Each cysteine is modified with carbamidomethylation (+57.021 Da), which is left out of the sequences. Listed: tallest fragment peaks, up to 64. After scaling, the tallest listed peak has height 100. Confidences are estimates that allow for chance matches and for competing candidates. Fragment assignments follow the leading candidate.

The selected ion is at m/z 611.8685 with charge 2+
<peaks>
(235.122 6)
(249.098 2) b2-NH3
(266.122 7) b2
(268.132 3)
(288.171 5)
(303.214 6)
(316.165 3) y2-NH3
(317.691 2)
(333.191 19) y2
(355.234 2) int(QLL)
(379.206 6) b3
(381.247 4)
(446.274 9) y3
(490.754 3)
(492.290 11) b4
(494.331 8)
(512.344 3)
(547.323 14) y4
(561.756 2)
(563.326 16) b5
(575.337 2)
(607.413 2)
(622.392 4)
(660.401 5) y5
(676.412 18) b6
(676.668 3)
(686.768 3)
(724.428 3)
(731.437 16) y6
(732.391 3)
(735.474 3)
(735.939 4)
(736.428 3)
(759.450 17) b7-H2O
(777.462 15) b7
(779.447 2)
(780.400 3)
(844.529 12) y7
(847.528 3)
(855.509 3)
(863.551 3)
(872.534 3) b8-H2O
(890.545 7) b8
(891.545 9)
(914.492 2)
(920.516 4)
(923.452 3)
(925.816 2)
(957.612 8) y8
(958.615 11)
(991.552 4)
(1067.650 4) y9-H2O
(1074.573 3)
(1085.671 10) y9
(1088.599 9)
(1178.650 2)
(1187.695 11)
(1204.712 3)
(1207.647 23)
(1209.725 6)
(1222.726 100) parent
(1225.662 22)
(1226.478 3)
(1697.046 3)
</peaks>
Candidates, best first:
1. HQLLALTLWK - confident
PTMs: none
Formula: C59H95N15O13
Calculated mass: 1221.7234 Da
Explained intensity: 60%
Backbone bonds with an ion: 8 of 9
Species: Mus musculus
Order not shown by the fragments: W9-K10

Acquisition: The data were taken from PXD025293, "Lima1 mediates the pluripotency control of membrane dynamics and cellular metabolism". Source organism: Mus musculus. Recorded for this sample: treatment: proximity-dependent biotinylation of Lima1 interactors; extract: anti-biotin antibody enrichment of biotinylated peptides. Proteolytic enzyme: trypsin. Instrument: timsTOF Pro. The peak lists were processed by MaxQuant, which moves fragments of known charge to their 1+ m/z.